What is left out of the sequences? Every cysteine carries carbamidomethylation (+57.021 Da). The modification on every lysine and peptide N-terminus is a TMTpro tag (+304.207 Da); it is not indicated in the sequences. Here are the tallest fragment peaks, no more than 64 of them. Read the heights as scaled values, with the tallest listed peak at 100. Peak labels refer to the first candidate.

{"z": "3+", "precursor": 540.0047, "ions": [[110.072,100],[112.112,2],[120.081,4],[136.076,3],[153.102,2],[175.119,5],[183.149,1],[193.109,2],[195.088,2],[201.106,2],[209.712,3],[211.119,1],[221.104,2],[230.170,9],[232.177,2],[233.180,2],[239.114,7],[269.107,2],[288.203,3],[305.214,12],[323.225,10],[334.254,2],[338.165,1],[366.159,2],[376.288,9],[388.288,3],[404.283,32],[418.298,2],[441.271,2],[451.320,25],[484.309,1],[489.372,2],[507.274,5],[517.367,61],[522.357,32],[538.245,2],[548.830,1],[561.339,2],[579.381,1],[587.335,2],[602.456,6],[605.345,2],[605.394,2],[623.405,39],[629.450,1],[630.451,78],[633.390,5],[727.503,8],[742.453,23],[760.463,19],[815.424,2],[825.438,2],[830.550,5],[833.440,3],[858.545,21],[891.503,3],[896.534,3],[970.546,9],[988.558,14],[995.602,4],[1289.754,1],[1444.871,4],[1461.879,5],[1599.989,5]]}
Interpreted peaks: 110.072 = immonium H, 211.119 = int HT-CO, 221.104 = int HT-H2O, 239.114 = int HT, 269.107 = int MH, 305.214 = tag ion, 366.159 = int PMH, 376.288 = a1, 404.283 = b1, 451.320 = y1, 489.372 = a2, 517.367 = b2, 522.357 = y2, 538.245 = int PMHTA, 548.830 = b7++, 602.456 = a3, 605.394 = y3-H2O, 623.405 = y3, 630.451 = b3, 727.503 = b4, 742.453 = y4-H2O, 760.463 = y4, 830.550 = a5, 858.545 = b5, 891.503 = y5, 970.546 = y6-H2O, 988.558 = y6, 995.602 = b6
Best match: VLIPMHTAK (0.99)
Chemical formula: C62[13C]14H130N14[15N]4O17S; Monoisotopic mass: 1616.9933 Da; Matched intensity: 83%; Cleavages seen: 8 of 8; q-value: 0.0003; Protein's organism: Python bivittatus; Stretches of unproven order: none

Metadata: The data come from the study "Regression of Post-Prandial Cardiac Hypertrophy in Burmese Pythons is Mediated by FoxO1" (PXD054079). Sample: Python bivittatus. The sample: material: heart ventricle tissue; mixed: pooled feeding timepoints (TMT multiplex). The sample was digested using trypsin. Note that the instrument was Q Exactive HF-X. Fragment peaks have been charge-reduced to 1+ wherever their charge could be determined.